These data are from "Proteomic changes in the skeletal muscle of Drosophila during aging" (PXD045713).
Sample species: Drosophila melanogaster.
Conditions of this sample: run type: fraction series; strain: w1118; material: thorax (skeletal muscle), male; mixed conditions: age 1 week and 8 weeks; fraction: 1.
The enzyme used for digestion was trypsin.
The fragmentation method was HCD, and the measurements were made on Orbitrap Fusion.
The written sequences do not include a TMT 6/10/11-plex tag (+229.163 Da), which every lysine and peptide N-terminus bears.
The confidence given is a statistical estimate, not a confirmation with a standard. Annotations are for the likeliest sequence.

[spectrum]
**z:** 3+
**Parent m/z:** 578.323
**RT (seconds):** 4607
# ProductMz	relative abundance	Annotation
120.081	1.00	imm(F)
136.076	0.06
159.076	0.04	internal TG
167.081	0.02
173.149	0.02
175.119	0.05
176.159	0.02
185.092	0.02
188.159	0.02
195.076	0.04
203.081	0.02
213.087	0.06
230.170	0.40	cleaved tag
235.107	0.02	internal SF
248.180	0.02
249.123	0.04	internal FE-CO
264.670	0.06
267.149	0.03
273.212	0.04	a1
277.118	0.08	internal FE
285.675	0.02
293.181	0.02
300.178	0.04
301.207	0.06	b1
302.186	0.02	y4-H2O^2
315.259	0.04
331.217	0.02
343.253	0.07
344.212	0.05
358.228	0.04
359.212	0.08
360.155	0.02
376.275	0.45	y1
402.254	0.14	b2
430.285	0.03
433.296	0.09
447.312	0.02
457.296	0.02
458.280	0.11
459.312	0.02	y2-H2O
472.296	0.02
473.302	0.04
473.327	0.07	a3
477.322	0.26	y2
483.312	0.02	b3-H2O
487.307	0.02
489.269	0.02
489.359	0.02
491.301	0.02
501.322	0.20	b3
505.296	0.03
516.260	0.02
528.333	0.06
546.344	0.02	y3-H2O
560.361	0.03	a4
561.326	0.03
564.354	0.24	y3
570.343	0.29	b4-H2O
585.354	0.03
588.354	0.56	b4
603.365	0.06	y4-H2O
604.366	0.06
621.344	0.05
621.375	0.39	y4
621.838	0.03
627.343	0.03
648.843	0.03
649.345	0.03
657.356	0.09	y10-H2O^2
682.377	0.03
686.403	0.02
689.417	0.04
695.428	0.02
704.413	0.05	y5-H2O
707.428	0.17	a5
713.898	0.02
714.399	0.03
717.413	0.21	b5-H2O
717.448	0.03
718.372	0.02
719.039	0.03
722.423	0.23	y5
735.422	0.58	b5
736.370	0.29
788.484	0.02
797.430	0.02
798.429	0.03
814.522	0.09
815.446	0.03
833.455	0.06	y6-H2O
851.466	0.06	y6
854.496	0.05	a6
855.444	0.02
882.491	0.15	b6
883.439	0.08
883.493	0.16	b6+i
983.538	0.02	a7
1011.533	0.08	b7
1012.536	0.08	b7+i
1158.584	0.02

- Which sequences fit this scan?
  ATVSFFETGSTK
ID confidence: confident

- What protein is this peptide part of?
  Amun, isoform A (Amun, Q9VYV4), residues 6 to 17 (shared; other genes: 1).

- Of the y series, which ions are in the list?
  y1, y2, y3, y4, y5 and y6.

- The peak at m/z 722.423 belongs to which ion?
  The annotation at m/z 722.423 is y5, which stands for the last 5 residues (TGSTK), charge 1+.